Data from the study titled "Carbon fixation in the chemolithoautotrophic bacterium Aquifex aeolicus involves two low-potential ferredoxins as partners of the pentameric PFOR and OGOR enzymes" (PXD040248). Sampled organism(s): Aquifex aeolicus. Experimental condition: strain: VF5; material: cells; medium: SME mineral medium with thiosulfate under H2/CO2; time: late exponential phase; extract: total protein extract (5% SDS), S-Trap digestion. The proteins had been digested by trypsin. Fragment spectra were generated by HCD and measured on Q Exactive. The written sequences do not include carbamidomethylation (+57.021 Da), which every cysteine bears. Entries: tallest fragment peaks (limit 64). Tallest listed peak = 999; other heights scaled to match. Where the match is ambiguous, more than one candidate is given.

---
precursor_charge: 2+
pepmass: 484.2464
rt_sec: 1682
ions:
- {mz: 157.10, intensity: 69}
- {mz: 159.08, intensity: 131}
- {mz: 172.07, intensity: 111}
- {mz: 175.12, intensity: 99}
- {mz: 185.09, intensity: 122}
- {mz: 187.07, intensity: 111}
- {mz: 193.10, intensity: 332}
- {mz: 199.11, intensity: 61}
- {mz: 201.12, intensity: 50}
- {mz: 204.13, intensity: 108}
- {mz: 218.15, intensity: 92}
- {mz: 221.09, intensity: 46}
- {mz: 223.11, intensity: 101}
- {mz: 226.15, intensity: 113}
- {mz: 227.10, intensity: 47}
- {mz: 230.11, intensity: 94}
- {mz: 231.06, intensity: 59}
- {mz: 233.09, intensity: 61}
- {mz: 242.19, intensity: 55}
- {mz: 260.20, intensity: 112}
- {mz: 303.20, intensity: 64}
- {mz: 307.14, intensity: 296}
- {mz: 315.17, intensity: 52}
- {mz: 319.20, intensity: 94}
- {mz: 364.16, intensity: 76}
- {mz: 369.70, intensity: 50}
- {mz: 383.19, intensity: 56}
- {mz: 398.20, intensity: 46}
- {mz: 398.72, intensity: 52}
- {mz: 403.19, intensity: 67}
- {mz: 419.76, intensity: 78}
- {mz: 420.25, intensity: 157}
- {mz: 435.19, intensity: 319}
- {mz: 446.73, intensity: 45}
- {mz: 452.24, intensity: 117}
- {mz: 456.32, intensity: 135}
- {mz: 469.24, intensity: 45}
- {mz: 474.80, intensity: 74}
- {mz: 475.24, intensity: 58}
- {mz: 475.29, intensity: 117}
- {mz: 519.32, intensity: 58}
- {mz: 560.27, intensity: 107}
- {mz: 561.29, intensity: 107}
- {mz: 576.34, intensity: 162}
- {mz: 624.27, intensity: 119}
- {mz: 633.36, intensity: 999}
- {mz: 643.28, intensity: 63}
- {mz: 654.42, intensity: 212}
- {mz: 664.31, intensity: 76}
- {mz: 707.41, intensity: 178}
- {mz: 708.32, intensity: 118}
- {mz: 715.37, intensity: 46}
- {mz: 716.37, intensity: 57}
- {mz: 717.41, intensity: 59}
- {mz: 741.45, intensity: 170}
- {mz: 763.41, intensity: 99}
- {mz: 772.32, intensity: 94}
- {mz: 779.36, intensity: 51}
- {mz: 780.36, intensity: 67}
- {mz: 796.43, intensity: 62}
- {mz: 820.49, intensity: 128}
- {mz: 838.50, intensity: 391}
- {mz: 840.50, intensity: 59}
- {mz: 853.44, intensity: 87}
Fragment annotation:
y(2) +AK 218.15
y(3) +T 319.20
y(4) +T 420.25
y(5) +V 519.32
y(6) +G 576.34
y(7) +G 633.36
y(8) +Y 796.43
y(8)++ 398.72
y(9) +G 853.44
b(3) +GGG 172.07
y(2)-NH3 201.12
y(10)-H2O++ 446.73
p-H2O++ 475.24
int(GGVT) 315.17
Candidate peptides:
- GGGYGGVTTAK 99%
Modified residues: none
Elemental formula: C41H66N12O15
Precursor mass error: +1.2 ppm
Intensity explained: 28%
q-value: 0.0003
Species: Aquifex aeolicus
Measured neutral mass: 966.478 Da
Stretches of unproven order: A10-K11